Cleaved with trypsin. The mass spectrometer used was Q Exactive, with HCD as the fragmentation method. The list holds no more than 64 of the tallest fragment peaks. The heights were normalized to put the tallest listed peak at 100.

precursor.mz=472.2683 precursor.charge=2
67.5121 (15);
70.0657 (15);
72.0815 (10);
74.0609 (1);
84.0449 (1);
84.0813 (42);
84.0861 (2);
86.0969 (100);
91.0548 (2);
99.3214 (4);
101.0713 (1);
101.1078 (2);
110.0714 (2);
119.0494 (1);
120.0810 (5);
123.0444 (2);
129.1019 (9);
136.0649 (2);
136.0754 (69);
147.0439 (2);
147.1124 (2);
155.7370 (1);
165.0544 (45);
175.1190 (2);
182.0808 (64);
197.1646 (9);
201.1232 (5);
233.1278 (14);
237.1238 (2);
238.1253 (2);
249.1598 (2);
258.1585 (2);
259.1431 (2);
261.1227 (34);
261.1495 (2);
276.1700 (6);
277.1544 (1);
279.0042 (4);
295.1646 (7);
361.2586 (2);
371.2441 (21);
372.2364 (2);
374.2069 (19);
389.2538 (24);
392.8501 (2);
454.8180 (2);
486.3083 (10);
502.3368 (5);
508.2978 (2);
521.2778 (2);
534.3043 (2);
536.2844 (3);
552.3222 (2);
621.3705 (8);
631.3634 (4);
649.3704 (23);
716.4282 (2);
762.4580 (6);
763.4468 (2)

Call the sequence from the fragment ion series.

Neutral mass 942.522 Da (precursor m/z 472.2683, 2+).

With a proton (1.007) as the starting point, the b ladder from the N-terminus reads:
b2 276.1700: +275.1627 = a gap that could be F + K
b3 389.2538: +113.0838 = L/I
b4 486.3083: +97.0545 = P
b5 649.3704: +163.0621 = Y
b6 762.4580: +113.0876 = L/I
End of the b ladder to MH+ - H2O: 163.06 = Y

Result: [gap 275.1627]LPYLY, incomplete where a mass is shown. Any L could be I.

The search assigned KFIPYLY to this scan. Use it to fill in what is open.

- KF: calculated 275.163, observed 275.1627
Calculated mass 942.521 Da; observed 942.522 Da.

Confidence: 95%
Matched peaks:
y1	182.0808
y2	295.1646
b2	276.1700
b3	389.2538
b4	486.3083
b5	649.3704
b6	762.4580
y2-H2O	277.1544
b2-H2O	258.1585
b2-NH3	259.1431
b3-H2O	371.2441
b5-H2O	631.3634
a1	101.1078
a3	361.2586
a5	621.3705
internal PY-CO	233.1278
internal PY	261.1227
internal IPY	374.2069
internal FIPY	521.2778
Imm-P	70.0657
Imm-K-NH3	84.0813
Imm-L/I	86.0969
Imm-F	120.0810
Imm-Y	136.0754